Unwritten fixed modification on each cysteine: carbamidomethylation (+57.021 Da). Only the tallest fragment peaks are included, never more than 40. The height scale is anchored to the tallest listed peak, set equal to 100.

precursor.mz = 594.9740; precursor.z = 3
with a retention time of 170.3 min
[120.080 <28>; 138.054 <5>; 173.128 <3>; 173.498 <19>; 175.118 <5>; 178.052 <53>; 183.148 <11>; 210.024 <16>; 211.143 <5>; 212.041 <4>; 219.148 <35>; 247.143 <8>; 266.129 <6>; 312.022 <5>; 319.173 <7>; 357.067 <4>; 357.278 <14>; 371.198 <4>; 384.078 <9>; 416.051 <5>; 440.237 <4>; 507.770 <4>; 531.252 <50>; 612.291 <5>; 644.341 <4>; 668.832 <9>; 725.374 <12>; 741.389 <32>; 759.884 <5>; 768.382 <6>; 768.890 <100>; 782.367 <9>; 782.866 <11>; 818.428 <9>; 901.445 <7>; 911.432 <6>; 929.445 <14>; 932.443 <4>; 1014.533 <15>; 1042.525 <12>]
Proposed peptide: FVSILMESIPLPDRGS plus a sodium ion in place of a proton (+21.982 Da), site not determined
Probability correct: 0.90
Annotated peaks: 120.080 = imm F | 183.148 = internal-IP-CO | 211.143 = internal-IP | 219.148 = a2 | 247.143 = b2 | 266.129 = y5²⁺ | 319.173 = y3 | 371.198 = y7²⁺ | 531.252 = y5 | 612.291 = y11²⁺ | 644.341 = y6 | 668.832 = y12²⁺ | 725.374 = y13²⁺ | 741.389 = y7 | 759.884 = y14-H2O²⁺ | 768.890 = y14²⁺ | 818.428 = y15²⁺ | 901.445 = a8 | 911.432 = b8-H2O | 929.445 = b8 | 1014.533 = a9 | 1042.525 = b9

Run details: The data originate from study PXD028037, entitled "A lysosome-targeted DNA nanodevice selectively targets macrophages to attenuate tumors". The analysed material came from Mus musculus. The sample was digested using trypsin. The spectra come from Orbitrap Fusion Lumos, and fragmentation was by HCD.